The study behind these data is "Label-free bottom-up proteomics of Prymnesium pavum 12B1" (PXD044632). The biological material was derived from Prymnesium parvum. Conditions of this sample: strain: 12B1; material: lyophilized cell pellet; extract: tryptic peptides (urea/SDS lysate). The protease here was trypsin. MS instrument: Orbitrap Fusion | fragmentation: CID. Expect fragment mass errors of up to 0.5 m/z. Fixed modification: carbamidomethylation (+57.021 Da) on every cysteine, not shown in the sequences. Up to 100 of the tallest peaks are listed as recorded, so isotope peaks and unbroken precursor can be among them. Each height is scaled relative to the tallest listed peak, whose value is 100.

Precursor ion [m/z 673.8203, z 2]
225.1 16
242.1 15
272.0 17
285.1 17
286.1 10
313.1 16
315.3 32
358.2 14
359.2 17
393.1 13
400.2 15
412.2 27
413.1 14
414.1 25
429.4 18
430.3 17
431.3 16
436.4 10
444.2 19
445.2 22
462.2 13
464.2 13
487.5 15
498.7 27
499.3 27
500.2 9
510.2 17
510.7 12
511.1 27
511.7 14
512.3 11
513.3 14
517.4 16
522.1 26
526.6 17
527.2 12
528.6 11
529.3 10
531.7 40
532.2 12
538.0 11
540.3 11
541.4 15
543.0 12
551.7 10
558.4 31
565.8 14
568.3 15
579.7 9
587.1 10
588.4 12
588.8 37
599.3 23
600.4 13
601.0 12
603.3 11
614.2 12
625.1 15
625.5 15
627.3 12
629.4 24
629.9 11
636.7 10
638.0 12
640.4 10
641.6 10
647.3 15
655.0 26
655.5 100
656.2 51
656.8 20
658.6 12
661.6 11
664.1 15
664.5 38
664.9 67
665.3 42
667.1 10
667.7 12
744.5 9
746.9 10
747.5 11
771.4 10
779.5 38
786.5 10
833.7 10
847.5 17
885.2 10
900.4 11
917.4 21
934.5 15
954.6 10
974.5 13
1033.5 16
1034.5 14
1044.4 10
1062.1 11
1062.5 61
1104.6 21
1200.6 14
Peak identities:
mz,ion
285.1,b3
315.3,y3
444.2,y4-H2O
462.2,y4
531.7,y10++
568.3,b6
588.8,y11++
625.5,y5 or b7
664.9,parent-H2O++
779.5,y7
1062.5,y10
1200.6,b12
Peptide call: VANPGEGPYM[+15.9949]PAK 98%
Mods: oxidation on M10
Chemical formula: C59H91N15O19S
Theoretical neutral mass: 1345.6336 Da
Share of listed intensity explained: 20%
Bond coverage: 6 of 12
Protein's organism: Prymnesium parvum
Neutral mass: 1345.626 Da